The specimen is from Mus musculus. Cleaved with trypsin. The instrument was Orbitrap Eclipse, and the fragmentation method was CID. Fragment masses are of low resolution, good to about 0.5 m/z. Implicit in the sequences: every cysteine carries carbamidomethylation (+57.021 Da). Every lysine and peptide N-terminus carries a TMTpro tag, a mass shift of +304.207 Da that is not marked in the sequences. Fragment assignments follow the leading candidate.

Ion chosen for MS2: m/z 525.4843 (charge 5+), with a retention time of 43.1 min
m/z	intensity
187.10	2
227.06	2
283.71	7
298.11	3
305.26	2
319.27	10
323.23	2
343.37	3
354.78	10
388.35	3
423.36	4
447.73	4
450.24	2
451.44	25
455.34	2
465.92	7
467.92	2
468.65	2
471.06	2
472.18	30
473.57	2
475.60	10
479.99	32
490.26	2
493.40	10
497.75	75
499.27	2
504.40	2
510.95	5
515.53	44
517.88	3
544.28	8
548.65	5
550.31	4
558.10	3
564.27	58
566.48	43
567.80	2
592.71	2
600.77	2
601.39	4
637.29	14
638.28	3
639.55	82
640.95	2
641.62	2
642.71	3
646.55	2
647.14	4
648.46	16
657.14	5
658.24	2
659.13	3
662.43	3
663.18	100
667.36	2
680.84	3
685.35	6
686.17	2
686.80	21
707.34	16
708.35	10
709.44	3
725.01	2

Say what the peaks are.
319.27 = y3++, 354.78 = y4++, 451.44 = y1+, 564.27 = b9+++, 566.48 = y2+, 637.29 = y3+, 638.28 = y3+ 13C, 639.55 = b11+++, 663.18 = b12+++, 686.80 = b13+++

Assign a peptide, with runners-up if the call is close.
YHPDKNPDNPEAADK
Confidence: 90%
Alternative assignments: -

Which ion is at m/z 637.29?
m/z 637.29: y3+, the last 3 residues (ADK), charge 1+.

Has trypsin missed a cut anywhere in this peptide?
1 left uncut: after K5.

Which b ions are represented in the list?
b9, b11, b12 and b13.

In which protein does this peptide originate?
DnaJ homolog subfamily C member 5 (Dnajc5, P60904), residues 42 to 56.